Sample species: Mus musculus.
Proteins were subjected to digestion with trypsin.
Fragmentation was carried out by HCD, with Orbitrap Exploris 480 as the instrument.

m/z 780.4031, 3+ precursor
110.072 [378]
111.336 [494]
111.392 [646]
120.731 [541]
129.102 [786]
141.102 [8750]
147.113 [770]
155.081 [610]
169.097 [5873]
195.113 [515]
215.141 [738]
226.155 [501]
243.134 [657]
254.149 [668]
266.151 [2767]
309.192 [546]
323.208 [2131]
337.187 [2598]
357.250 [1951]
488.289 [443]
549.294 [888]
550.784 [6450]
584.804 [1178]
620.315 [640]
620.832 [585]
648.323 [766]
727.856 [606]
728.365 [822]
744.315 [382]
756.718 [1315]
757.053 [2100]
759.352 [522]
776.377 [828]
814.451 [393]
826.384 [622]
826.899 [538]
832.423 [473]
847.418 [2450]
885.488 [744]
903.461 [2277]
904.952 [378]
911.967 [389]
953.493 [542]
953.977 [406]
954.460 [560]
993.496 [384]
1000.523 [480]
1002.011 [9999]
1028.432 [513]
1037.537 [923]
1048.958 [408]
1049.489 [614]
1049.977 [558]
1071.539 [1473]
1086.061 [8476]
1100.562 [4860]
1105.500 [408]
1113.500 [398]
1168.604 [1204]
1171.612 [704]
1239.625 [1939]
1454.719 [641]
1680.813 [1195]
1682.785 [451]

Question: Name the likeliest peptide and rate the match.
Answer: APPAPPKPEPGEAPGVAQC(+57.02)MPLK
Probability: 0.99
Competing matches: none

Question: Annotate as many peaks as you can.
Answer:
- 129.102: y1-H2O
- 141.102: a2
- 147.113: y1
- 155.081: int(PG)
- 169.097: b2
- 195.113: int(PP)
- 226.155: int(PK)
- 254.149: int(PGV)
- 266.151: b3
- 309.192: a4
- 323.208: int(PPK)
- 337.187: b4
- 357.250: y3
- 488.289: y4
- 550.784: y10^2
- 584.804: b12^2
- 620.315: b13^2
- 648.323: y5
- 727.856: y14^2
- 756.718: y22^3
- 757.053: y22^3 isotope
- 759.352: y6-NH3
- 776.377: y6
- 847.418: y7
- 885.488: b9
- 904.952: y17^2
- 953.493: y18^2
- 993.496: y19-NH3^2
- 1002.011: y19^2
- 1037.537: y20^2
- 1086.061: y21^2
- 1100.562: y10
- 1168.604: b12
- 1171.612: y11
- 1239.625: b13
- 1454.719: y14
- 1680.813: y16